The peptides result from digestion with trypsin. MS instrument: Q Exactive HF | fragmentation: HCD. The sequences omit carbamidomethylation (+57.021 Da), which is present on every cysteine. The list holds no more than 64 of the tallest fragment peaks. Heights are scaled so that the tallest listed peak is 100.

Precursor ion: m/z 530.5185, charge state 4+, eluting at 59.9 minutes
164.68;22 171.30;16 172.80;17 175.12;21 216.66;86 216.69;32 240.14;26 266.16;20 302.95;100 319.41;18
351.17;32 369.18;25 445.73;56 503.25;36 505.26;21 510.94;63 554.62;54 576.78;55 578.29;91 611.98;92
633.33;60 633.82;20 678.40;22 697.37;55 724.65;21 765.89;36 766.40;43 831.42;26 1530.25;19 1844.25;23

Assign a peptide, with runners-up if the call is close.
EGVTAMHKLFDWANTSRR (confidence 99%)

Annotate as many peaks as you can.
y1 175.12 | internal HK 266.16 | b4-18 369.18 | y7^2+ 445.73 | y8^2+ 503.25 | y12^3+ 510.94 | y13^3+ 554.62 | y9^2+ 576.78 | y14^3+ 578.29 | y15^3+ 611.98 | y10^2+ 633.33 | y11^2+ 697.37 | y12^2+ 765.89 | y12^2+ iso1 766.40 | y13^2+ 831.42

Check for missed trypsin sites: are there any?
2 altogether: after K8 and R17.

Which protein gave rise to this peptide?
ATPase family AAA domain-containing protein 3A (ATAD3A, Q9NVI7), residues 387 to 404 (other genes whose proteins hold it: 2).

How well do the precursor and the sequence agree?
The error is +0.9 ppm relative to the theoretical m/z of 530.5180.